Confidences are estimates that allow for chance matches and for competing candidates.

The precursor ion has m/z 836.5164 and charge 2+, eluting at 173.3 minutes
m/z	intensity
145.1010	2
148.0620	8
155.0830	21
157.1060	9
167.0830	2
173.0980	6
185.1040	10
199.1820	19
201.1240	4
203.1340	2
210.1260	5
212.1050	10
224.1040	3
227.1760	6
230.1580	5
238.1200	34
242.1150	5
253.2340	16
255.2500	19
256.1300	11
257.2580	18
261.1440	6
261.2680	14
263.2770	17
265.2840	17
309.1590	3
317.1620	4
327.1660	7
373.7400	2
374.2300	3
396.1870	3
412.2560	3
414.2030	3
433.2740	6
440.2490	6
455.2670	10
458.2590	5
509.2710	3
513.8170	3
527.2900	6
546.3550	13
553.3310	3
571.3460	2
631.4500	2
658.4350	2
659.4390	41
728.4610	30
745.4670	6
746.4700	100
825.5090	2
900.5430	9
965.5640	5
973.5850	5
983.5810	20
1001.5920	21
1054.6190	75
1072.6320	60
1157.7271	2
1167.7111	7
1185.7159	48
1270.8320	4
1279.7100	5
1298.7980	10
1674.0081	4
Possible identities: {"[+304.2071]-QLLSPGTALILLE": "almost certain, 99%"}
Formula: C71[13C]7H135N15[15N]2O22
Mass error: +2.4 ppm
Precursor neutral mass: 1671.018 Da
Termini: one end was not made by the enzyme
Stretches of unproven order: P5-G6
Labelled peaks: y1 = 148.06 | int. PG = 155.08 | int. LL-CO = 199.18 | int. LS = 201.12 | int. SPG-H2O = 224.10 | int. LL = 227.18 | int. PGT-H2O = 238.12 | int. SPG = 242.12 | int. PGT = 256.13 | y2 = 261.14 | int. PGTA = 327.17 | y3 = 374.23 | b1 = 433.27 | int. PGTAL = 440.25 | b2 = 546.36 | int. PGTALI = 553.33 | a3 = 631.45 | b3 = 659.44 | b4-H2O = 728.46 | b4 = 746.47 | b5-H2O = 825.51 | b6 = 900.54 | b7-H2O = 983.58 | b7 = 1001.59 | b8-H2O = 1054.62 | b8 = 1072.63 | a9 = 1157.73 | b9-H2O = 1167.71 | b9 = 1185.72 | b10 = 1298.80

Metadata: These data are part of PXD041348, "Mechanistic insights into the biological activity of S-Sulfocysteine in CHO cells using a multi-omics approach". Sample source (organism): Cricetulus griseus. Recorded for this sample: run type: fraction series; strain: CHO-K1 GS; material: cells; extract: tryptic peptides, high pH reversed-phase fraction; fraction: fraction 3. The digesting enzyme was trypsin. MS instrument: timsTOF Pro.